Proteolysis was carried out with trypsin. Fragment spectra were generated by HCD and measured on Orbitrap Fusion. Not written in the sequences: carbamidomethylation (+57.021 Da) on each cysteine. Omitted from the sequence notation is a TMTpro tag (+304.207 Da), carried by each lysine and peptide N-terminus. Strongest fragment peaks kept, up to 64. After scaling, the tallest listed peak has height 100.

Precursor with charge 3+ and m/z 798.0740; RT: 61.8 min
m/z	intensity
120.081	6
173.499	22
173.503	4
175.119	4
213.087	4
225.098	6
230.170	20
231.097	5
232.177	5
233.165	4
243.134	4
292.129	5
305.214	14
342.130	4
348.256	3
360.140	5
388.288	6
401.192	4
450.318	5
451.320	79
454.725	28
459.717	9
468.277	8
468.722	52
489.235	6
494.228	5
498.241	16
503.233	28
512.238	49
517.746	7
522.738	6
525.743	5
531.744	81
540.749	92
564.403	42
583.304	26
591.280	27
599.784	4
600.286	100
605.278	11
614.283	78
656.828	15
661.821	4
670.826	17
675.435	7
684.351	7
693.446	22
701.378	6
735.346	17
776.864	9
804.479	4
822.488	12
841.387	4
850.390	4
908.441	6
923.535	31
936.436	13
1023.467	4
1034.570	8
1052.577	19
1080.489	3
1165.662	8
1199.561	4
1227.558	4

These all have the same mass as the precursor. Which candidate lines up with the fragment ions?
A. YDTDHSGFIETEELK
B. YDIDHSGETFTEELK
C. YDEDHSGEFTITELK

A, that is, YDTDHSGFIETEELK. Matched fragment ions of the b and y series: 21 for A, 10 for B and 6 for C.

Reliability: 99%
Annotation: 120.081 imm. F; 213.087 internal ET-H2O; 225.098 internal HS; 231.097 internal ET; 243.134 internal IE; 292.129 internal SGF; 305.214 whole tag; 342.130 internal ETE-H2O; 360.140 internal ETE; 451.320 y1; 459.717 b5-H2O(2+); 468.277 b1; 468.722 b5(2+); 503.233 b6-H2O(2+); 512.238 b6(2+); 531.744 b7-H2O(2+); 540.749 b7(2+); 564.403 y2; 583.304 b2; 605.278 b8-H2O(2+); 614.283 b8(2+); 661.821 b9-H2O(2+); 670.826 b9(2+); 675.435 y3-H2O; 684.351 b3; 693.446 y3; 735.346 b10(2+); 776.864 b11-H2O(2+); 804.479 y4-H2O; 822.488 y4; 841.387 b12-H2O(2+); 850.390 b12(2+); 908.441 a5; 923.535 y5; 936.436 b5; 1023.467 b6; 1034.570 y6-H2O; 1052.577 y6; 1080.489 b7; 1165.662 y7; 1199.561 a8; 1227.558 b8